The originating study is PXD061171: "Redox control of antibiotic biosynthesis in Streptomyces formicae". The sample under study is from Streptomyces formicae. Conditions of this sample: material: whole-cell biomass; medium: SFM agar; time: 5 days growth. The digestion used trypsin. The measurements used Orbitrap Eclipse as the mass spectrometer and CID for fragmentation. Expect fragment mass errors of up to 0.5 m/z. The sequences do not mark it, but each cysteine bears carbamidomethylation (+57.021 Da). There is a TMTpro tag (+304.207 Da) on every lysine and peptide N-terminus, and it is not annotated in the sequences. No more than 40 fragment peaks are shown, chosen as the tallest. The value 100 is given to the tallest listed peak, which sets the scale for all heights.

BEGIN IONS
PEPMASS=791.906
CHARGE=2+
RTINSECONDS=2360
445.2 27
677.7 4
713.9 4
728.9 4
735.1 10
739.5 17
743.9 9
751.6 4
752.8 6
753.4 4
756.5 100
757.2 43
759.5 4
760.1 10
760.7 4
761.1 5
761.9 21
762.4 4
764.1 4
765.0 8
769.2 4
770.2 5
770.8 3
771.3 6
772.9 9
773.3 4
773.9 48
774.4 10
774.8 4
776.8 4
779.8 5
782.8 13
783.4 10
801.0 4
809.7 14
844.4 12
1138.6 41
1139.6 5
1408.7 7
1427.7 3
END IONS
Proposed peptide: YRDFHDAAQR
Posterior probability: 0.90
Mods: only the fixed ones
Elemental formula: C63[13C]7H104N20[15N]2O20
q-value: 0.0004
Order not shown by the fragments: Y1-D3, F4-D6, A7-Q9
Annotation: y4 (445.2), y7 (844.4), b3 (739.5), b6 (1138.6), b9 (1408.7), precursor-H2O++ (782.8), b6 M+1 (1139.6)